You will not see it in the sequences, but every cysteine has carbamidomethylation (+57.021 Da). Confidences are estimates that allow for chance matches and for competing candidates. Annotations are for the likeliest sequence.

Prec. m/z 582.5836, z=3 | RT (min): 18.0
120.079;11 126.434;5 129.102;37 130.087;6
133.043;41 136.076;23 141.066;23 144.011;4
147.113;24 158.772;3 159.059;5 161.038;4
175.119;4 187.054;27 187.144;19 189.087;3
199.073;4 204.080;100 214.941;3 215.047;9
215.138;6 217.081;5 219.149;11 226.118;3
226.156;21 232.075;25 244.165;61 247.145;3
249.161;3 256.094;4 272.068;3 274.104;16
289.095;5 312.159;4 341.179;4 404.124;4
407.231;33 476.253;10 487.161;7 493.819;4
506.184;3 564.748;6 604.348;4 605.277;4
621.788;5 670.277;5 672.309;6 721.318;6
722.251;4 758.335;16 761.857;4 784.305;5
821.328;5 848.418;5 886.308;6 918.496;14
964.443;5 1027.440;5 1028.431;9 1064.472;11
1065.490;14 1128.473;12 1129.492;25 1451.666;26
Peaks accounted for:
a2+ 204.080
y2+ 244.165
a1+ 133.043
y1-H2O+ 129.102
y3+ 407.231
b2+ 232.075
y1+ 147.113
Y immonium 136.076
y2-H2O+ 226.156
TI-CO internal 187.144
GDT internal 274.104
b5-H2O+ 487.161
y1-NH3+ 130.087
TI internal 215.138
y9++ 564.748
y8+ 1027.440
DT internal 217.081
b3+ 289.095
y7-CH4SO+ 848.418
GDT-H2O internal 256.094
b4+ 404.124
DT-H2O internal 199.073
DT-CO internal 189.087
Call: CAGDTITDKDM[Oxidation]DYPK
Match confidence: 0.99
PTMs: oxidation on M11 | Calculated monoisotopic mass: 1744.7284 Da | Explained intensity: 58% | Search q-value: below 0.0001 | Stretches of unproven order: C1-A2, T5-I6, D8-D12

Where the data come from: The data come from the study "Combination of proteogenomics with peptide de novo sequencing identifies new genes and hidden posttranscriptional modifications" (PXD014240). Species: Sordaria macrospora. The sample: strain: R19027 (wild type); genotype: wild type; genome: PRJNA391581; material: mycelium; time: 7 days; medium: BMM liquid medium; method: trypsin digestion, pH 8. The digest was prepared with trypsin.